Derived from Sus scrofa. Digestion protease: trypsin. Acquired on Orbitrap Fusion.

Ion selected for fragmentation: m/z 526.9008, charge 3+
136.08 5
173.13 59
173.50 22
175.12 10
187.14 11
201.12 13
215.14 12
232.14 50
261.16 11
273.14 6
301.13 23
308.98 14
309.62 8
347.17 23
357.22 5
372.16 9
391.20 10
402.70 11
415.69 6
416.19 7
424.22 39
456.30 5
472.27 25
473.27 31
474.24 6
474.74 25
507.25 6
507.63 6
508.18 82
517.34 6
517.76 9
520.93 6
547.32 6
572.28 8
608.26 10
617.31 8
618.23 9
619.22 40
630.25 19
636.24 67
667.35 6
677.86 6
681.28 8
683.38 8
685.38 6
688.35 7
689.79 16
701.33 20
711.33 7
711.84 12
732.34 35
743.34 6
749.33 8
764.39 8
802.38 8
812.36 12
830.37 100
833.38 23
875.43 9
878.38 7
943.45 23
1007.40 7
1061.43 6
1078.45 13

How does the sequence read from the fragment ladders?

Neutral precursor mass: 1577.681 Da, from m/z 526.9008 at charge 3+.

y-ion ladder, read starting at the C-terminus, from H2O plus a proton (19.018):
y1 175.12: +156.10 = R
y2 232.14: +57.02 = G
y3 347.17: +115.03 = a mass that would fit D
y4 508.18: +161.01 = C(+58.01)
y5 636.24: +128.06 = Q
y6 749.33: +113.09 = L/I
y7 878.38: +129.05 = E
y9 1078.45: +200.07 = maybe A + E; order not shown
MH+ minus the last y ion: 500.24 = a gap (residues unknown)

Starting from a proton (1.007), the b series reads from the N-terminus:
b2 201.12: +200.11 = maybe L/I + S, or T + V; order not shown
b(n) 572.28: +371.16 = a gap (residues unknown)
b(n) 701.33: +129.05 = E
b(n) 830.37: +129.04 = E
b(n) 943.45: +113.08 = L/I

From b 201.12, y 1078.45 and the neutral mass: 300.13 = maybe H + Y, or N + W; order not shown
From b 572.28, y 1078.45 and the neutral mass: 71.03 = A

So far the sequence reads <200.11><300.13>AEELQC(cm)<115.03>GR, with masses in place of the unread parts. I and L are not distinguished.

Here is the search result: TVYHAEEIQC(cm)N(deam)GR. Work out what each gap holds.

200.11: TV, 200.116 by calculation
300.13: YH, 300.122 by calculation
115.03: N(deam), 115.027 by calculation
The whole peptide comes to 1577.678 Da, against 1577.681 measured.

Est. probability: 0.99
Fragment ions: 136.08 -> imm Y; 173.13 -> a2; 175.12 -> y1; 201.12 -> b2; 232.14 -> y2; 273.14 -> internal YH-CO; 301.13 -> internal YH; 347.17 -> y3; 372.16 -> internal YHA; 415.69 -> b7²⁺; 508.18 -> y4; 572.28 -> b5; 608.26 -> y10²⁺; 619.22 -> y5-NH3; 636.24 -> y5; 681.28 -> y11-NH3²⁺; 689.79 -> y11²⁺; 701.33 -> b6; 749.33 -> y6; 802.38 -> a7; 812.36 -> b7-H2O; 830.37 -> b7; 878.38 -> y7; 943.45 -> b8; 1007.40 -> y8; 1061.43 -> y9-NH3; 1078.45 -> y9